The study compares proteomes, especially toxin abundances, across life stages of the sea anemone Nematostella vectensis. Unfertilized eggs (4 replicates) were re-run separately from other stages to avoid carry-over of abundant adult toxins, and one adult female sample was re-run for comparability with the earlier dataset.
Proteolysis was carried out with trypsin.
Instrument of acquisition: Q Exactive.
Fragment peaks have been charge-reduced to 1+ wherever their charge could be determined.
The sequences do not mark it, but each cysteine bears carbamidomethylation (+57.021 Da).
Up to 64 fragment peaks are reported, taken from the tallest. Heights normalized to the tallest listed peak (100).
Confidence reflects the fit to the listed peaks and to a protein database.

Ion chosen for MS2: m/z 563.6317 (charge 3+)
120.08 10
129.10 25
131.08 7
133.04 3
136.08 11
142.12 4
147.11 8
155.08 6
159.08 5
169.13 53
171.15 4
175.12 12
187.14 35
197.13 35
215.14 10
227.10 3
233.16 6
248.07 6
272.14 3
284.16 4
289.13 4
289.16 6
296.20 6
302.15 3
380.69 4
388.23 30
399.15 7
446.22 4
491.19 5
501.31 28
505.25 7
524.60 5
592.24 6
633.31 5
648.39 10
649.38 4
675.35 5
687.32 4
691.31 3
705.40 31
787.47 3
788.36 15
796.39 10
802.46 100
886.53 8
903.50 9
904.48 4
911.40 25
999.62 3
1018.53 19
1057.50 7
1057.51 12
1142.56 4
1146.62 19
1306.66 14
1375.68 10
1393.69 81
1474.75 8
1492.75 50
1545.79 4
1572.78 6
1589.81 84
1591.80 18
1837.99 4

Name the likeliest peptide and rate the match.
VPVSCKDTPGFIVNR (prob. 99%)

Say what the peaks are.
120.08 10 F immonium
129.10 25 ?
131.08 7 ?
133.04 3 C(cam) immonium
136.08 11 ?
142.12 4 ?
147.11 8 ?
155.08 6 PG internal
159.08 5 ?
169.13 53 a2
171.15 4 ?
175.12 12 y1
187.14 35 ?
197.13 35 b2
215.14 10 ?
227.10 3 ?
233.16 6 ?
248.07 6 SC internal
272.14 3 y2-NH3
284.16 4 PVS internal
289.13 4 CK internal
289.16 6 y2
296.20 6 b3
302.15 3 PGF internal
380.69 4 ?
388.23 30 y3
399.15 7 ?
446.22 4 ?
491.19 5 SCKD internal
501.31 28 y4
505.25 7 ?
524.60 5 ?
592.24 6 ?
633.31 5 ?
648.39 10 ?
649.38 4 ?
675.35 5 ?
687.32 4 PVSCKD internal
691.31 3 ?
705.40 31 y6
787.47 3 ?
788.36 15 ?
796.39 10 ?
802.46 100 y7
886.53 8 ?
903.50 9 y8
904.48 4 ?
911.40 25 ?
999.62 3 ?
1018.53 19 y9
1057.50 7 ?
1057.51 12 ?
1142.56 4 ?
1146.62 19 y10
1306.66 14 y11
1375.68 10 y12-H2O
1393.69 81 y12
1474.75 8 y13-H2O
1492.75 50 y13
1545.79 4 ?
1572.78 6 y14-NH3
1589.81 84 y14
1591.80 18 ?
1837.99 4 ?